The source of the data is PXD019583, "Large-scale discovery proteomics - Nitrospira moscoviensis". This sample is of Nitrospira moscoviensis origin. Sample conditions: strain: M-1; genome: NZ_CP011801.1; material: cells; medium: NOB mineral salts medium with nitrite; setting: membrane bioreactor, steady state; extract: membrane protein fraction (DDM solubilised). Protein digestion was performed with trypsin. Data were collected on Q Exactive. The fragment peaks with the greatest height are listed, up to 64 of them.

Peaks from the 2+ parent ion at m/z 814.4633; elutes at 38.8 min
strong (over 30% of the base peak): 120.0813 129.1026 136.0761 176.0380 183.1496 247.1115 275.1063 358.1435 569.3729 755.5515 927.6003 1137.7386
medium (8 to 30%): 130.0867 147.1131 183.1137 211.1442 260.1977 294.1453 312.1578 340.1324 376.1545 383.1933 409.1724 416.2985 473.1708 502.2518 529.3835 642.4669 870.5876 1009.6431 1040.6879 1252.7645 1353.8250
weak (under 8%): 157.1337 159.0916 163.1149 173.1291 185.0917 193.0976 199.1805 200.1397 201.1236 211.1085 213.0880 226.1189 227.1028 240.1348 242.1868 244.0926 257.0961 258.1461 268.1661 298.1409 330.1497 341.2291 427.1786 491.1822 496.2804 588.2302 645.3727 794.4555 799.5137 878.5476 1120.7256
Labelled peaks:
147.1131	y1
260.1977	y2
416.2985	y3
529.3835	y4
642.4669	y5
755.5515	y6
927.6003	y8
1040.6879	y9
1137.7386	y10
569.3729	y10^2
1252.7645	y11
1353.8250	y12
176.0380	b1
275.1063	b2
376.1545	b3
491.1822	b4
588.2302	b5
129.1026	y1-H2O
130.0867	y1-NH3
242.1868	y2-H2O
211.1085	b2-CH4SO
257.0961	b2-H2O
312.1578	b3-CH4SO
358.1435	b3-H2O
473.1708	b4-H2O
247.1115	a2
173.1291	VT-CO internal
183.1137	VT-H2O internal
183.1496	PI-CO internal
185.0917	DP-CO internal
201.1236	VT internal
211.1442	PI internal
213.0880	DP internal
268.1661	PIG internal
383.1933	DPIG internal
496.2804	PIGDL internal
Peptide call: (+27.99)-M(+15.99)VTDPIGDLLIRLK
How sure: 0.90
Mods: formylation on the N-terminus and oxidation on M1 | Molecular formula: C72H126N18O22S | Error: +6.5 ppm | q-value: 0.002 | From protein: Small ribosomal subunit protein uS8 (rpsH, A0A0K2G9M0) | Organism: Nitrospira moscoviensis | Neutral mass: 1626.912 Da | Order taken from the database: G7-D8